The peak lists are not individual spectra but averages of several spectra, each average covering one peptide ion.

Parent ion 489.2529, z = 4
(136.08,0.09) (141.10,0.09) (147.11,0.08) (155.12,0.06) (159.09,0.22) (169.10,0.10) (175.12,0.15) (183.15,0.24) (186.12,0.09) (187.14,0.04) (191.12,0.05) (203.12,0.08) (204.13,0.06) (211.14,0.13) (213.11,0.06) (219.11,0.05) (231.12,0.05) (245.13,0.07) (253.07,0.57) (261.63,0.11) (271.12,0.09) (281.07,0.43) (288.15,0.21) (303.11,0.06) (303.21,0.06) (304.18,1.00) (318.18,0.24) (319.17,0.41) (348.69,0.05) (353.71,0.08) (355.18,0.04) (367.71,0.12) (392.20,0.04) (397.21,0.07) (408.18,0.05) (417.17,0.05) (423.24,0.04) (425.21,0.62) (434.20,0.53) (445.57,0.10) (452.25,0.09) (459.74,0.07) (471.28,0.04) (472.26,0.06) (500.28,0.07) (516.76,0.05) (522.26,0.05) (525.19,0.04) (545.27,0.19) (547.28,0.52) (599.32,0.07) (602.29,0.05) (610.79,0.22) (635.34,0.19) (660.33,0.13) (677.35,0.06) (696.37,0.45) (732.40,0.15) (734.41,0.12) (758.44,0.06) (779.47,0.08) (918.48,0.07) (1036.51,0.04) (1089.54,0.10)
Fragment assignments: y1 = 175.12; y3 = 319.17; y6 = 732.40; y7 = 918.48; y7²⁺ = 459.74; y8²⁺ = 516.76; y9 = 1089.54; y9²⁺ = 545.27; y10²⁺ = 610.79; y11²⁺ = 660.33; b2 = 288.15; b3 = 425.21; b3²⁺ = 213.11; b4 = 522.26; b4²⁺ = 261.63; b5 = 635.34; b5²⁺ = 318.18; b6 = 734.41; b6²⁺ = 367.71; b9 = 1036.51; y2-NH3 = 245.13; y10-NH3²⁺ = 602.29; b2-NH3 = 271.12; b3-NH3 = 408.18; a3 = 397.21; int(MGN) = 303.11; immonium W = 159.09
Possible sequences: {"MRHPLVMGNWK[Carboxymethyl]LNGSR": "99%"}
Modifications: carboxymethylation on K11; Molecular formula: C84H136N28O22S2; Monoisotopic mass: 1952.9825 Da; Bond coverage: 11 of 15

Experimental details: The origin of the sample is Escherichia coli. Fragmentation was carried out by HCD.